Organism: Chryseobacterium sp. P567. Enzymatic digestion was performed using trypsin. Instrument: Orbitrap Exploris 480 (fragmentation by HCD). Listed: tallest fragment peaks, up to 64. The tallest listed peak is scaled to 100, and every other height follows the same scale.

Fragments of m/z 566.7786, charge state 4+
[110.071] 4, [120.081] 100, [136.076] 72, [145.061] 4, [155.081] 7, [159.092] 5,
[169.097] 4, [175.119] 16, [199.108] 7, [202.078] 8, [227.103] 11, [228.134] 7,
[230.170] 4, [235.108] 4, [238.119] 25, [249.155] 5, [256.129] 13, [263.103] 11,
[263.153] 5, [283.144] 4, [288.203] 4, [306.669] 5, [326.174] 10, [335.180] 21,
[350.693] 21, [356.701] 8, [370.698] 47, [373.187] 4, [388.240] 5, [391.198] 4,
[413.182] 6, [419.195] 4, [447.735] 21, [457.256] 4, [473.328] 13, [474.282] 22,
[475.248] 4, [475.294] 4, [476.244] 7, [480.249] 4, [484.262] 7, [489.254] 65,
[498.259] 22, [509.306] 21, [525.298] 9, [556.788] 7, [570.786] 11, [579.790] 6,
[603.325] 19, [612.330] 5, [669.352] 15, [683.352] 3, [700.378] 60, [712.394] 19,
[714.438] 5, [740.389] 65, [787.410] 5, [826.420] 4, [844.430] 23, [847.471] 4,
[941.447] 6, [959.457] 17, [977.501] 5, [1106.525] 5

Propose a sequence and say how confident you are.
(+229.16)-ASHSGAPGTYFDGSPEWIR (0.99)

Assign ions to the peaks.
120.081 imm. F, 136.076 imm. Y, 740.389 b6, 489.254 b9-H2O^2, 700.378 y5, 370.698 b6^2, 238.119 int(PGT-H2O), 844.430 y7, 498.259 b9^2, 474.282 y3, 350.693 y5^2, 335.180 b5^2, 447.735 b8^2, 603.325 y4, 712.394 a6, 959.457 y8, 175.119 y1, 669.352 b5, 256.129 int(PGT), 227.103 int(PE), 263.103 int(FD), 570.786 b10-H2O^2, 326.174 b5-H2O^2, 525.298 b3, 155.081 int(PG), 199.108 int(PE-CO), 413.182 int(PEW), 579.790 b10^2, 941.447 y8-H2O, 787.410 y6, 612.330 b4, 977.501 b9-H2O, 159.092 imm. W, 1106.525 y9, 306.669 b4^2, 388.240 b2, 263.153 b3^2, 145.061 int(SG), 826.420 y7-H2O, 235.108 int(FD-CO), 230.170 cleaved tag, 110.071 imm. H, 288.203 y2, 169.097 int(AP), 419.195 int(PGTY), 457.256 y3-NH3, 683.352 y5-NH3

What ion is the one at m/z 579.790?
The ion at m/z 579.790 is b10^2, corresponding to the first 10 residues (ASHSGAPGTY), charge 2+.

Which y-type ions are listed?
y1, y2, y3, y4, y5, y6, y7, y8 and y9.

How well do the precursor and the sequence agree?
Theoretical m/z 566.7788; mass error -0.3 ppm.

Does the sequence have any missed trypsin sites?
There are none.